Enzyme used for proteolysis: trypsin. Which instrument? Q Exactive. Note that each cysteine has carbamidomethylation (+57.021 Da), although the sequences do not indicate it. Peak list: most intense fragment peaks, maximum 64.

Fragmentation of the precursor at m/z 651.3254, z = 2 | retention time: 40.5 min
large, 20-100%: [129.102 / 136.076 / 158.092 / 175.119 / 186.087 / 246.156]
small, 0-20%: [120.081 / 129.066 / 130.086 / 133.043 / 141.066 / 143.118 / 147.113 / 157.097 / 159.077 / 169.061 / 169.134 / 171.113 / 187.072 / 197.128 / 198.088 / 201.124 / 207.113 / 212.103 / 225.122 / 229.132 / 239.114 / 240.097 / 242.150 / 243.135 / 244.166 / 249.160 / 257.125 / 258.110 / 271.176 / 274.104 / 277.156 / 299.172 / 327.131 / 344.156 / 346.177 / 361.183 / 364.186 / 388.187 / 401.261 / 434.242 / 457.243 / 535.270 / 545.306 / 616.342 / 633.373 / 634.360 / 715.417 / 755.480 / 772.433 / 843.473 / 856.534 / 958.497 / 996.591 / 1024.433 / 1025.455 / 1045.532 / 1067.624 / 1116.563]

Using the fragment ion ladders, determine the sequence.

From precursor m/z 651.3254 and charge 2+, the neutral mass comes to 1300.636 Da.

The y ladder begins at 19.018 (water plus a proton) and is read from the C-terminus:
y1 175.119: +156.101 = R
y2 246.156: +71.037 = A
y3 361.183: +115.027 = possibly D
y5 545.306: +184.123 = a mass that would fit A + L/I
y6 616.342: +71.036 = A
y7 715.417: +99.075 = V
y8 772.433: +57.016 = G
y9 843.473: +71.040 = A
y10 958.497: +115.024 = D
y11 1045.532: +87.035 = S
y12 1116.563: +71.031 = A
From the end of the y ladder to the whole peptide (MH+): 185.08 = a mass that would fit A + N, or G + Q

b series, reading in from the N-terminus, initial value a proton (1.007):
b2 186.087: +185.080 = a mass that would fit A + N, or G + Q
b3 257.125: +71.038 = A
b4 344.156: +87.031 = S

These singly charged ions give only part of the sequence: [185.080 Da]ASDAGVA[184.123 Da][115.027 Da]AR.

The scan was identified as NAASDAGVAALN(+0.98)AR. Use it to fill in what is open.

185.080 Da is NA, whose residues add up to 185.080.
184.123 Da is AL, whose residues add up to 184.121.
115.027 Da is N(+0.98), whose residues add up to 115.027.
Calculated mass 1300.637 Da; observed 1300.636 Da.

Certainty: 0.99
Explained peaks:
mz,ion
129.066,internal AG
129.102,internal GV-28
141.066,internal AS-18
143.118,internal VA-28
157.097,internal GV
158.092,a(2)
159.077,internal AS
169.061,b(2)-17
171.113,internal VA
175.119,y(1)
186.087,b(2)
187.072,internal DA
229.132,a(3)
239.114,b(3)-18
240.097,b(3)-17
242.150,internal VAA
246.156,y(2)
257.125,b(3)
274.104,internal ASD
299.172,internal AGVA
327.131,b(4)-17
344.156,b(4)
361.183,y(3)
457.243,y(4)-17
545.306,y(5)
616.342,y(6)
715.417,y(7)
772.433,y(8)
843.473,y(9)
958.497,y(10)
1045.532,y(11)
1116.563,y(12)